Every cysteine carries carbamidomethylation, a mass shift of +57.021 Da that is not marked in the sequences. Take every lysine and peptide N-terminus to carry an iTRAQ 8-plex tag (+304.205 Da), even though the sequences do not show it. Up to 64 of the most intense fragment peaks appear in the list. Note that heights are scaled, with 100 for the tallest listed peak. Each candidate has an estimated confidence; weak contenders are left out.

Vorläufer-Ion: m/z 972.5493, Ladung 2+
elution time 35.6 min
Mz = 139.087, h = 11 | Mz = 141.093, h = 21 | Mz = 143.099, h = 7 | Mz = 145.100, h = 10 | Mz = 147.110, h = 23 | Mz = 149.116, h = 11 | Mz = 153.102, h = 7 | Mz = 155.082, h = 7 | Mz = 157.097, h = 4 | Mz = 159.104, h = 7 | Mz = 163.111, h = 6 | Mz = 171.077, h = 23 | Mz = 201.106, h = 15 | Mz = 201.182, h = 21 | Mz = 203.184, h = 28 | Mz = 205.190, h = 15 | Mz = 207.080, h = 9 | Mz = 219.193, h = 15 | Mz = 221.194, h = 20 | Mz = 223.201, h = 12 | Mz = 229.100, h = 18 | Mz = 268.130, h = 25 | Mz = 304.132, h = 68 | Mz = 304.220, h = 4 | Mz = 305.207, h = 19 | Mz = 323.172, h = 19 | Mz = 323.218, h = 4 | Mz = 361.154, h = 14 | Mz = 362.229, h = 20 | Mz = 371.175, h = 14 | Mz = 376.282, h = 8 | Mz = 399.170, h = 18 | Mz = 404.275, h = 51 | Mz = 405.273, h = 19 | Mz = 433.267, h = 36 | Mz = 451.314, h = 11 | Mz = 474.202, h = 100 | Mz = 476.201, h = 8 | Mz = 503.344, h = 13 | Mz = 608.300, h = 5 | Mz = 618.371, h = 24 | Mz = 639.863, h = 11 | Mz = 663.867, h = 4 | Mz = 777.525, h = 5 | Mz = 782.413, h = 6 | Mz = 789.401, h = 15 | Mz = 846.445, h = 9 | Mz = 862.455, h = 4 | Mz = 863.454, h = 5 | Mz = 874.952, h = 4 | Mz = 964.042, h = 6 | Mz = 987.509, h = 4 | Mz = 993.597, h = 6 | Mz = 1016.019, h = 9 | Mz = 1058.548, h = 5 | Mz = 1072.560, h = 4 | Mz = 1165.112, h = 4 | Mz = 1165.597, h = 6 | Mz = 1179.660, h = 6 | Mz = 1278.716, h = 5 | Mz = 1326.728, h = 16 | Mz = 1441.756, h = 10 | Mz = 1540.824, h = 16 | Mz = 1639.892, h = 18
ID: VVDFGESEAVRK (very strong, 99%)
Modified residues: only the fixed ones; Formula: C72[13C]14H142N22[15N]2O26; Monoisotopic mass: 1943.0937 Da; Error: -5.0 ppm; Matched intensity: 13%; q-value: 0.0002; Precursor neutral mass: 1943.084 Da
Peak assignments: {"618.371": "b3+", "1540.824": "y11+", "1326.728": "y9+", "503.344": "b2+", "451.314": "y1+", "1441.756": "y10+", "376.282": "a1+", "964.042": "precursor-NH3++", "1179.660": "y8+", "993.597": "y6+", "777.525": "y4+", "663.867": "y9++"}

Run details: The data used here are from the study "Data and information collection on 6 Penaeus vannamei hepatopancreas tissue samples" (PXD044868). The sample was taken from Penaeus vannamei. Recorded for this sample: material: hepatopancreas; treatment: white spot syndrome virus infection; time: 12 h post infection. Digestion: trypsin. The mass spectrometer used for acquisition was Q Exactive HF.